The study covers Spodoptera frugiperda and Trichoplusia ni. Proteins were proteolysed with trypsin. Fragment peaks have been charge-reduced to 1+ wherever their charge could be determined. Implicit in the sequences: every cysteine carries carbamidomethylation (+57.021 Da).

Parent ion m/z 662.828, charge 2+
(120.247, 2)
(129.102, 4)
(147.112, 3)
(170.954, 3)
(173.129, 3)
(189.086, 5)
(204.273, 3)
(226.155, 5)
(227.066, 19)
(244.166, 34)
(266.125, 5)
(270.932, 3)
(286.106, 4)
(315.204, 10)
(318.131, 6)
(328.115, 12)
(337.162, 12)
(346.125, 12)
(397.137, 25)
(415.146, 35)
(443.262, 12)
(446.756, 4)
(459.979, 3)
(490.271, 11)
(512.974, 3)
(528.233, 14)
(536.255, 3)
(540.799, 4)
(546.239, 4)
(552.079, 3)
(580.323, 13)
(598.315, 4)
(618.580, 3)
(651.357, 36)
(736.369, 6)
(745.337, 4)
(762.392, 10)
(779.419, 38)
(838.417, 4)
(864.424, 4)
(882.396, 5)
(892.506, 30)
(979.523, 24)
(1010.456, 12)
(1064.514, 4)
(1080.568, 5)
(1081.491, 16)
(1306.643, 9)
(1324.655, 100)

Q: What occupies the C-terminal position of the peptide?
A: It is lysine (K).

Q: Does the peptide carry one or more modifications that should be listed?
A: Yes. Modification entry: acetylation on the N-terminus.

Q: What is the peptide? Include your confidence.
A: [Acetyl]-SDTSLQAHQAPK
Assignment confidence: very high
Runners-up: n/a

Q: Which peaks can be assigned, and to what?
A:
129.102: y1-H2O
147.112: y1
189.086: int TS
226.155: y2-H2O
227.066: b2-H2O
244.166: y2
266.125: int HQ
315.204: y3
318.131: a3
328.115: b3-H2O
337.162: int QAH
346.125: b3
415.146: b4-H2O
443.262: y4
446.756: y8²⁺
490.271: y9²⁺
528.233: b5-H2O
540.799: y10²⁺
546.239: b5
580.323: y5
598.315: y11²⁺
651.357: y6
745.337: b7
762.392: y7-NH3
779.419: y7
882.396: b8
892.506: y8
979.523: y9
1010.456: b9
1080.568: y10
1081.491: b10
1324.655: precursor

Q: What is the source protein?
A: Protein dpy-30 homolog (LOC113497805, A0A7E5VYD1, Trichoplusia ni), residues 2 to 13.

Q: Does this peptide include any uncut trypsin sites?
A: It has none.